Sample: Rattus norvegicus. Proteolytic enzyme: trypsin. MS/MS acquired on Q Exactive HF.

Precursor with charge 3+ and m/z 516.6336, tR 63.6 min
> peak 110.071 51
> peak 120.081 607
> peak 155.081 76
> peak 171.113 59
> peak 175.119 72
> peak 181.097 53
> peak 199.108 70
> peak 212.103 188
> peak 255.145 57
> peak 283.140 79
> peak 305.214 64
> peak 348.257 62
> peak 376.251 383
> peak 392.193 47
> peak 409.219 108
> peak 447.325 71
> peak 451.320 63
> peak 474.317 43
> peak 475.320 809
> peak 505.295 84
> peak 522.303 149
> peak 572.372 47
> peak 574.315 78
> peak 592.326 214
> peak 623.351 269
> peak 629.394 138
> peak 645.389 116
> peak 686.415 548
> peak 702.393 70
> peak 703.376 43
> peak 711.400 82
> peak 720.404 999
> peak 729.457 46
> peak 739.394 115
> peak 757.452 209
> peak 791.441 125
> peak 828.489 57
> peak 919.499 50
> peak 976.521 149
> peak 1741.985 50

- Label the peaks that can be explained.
  y6+ (720.404), b2+ (475.320), immonium F (120.081), b5+ (686.415), b1+ (376.251), y5+ (623.351), b6+ (757.452), internal PGG (212.103), y10+ (976.521), y4+ (522.303), b4+ (629.394), y7+ (791.441), y3+ (409.219), internal PGGA (283.140), internal PG (155.081), y1+ (175.119), a2+ (447.325), y6-H2O+ (702.393), internal PT (199.108), intact tag (305.214), a1+ (348.257), internal PT-CO (171.113), b7+ (828.489), internal PT-H2O (181.097), y9+ (919.499), y3-NH3+ (392.193), b3+ (572.372), a6+ (729.457), y6-NH3+ (703.376)

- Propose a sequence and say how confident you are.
  1. (+304.21)-AVPGGAAPTIFSR (99%)

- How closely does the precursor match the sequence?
  Since the calculated m/z is 516.6337, the error works out to -0.2 ppm.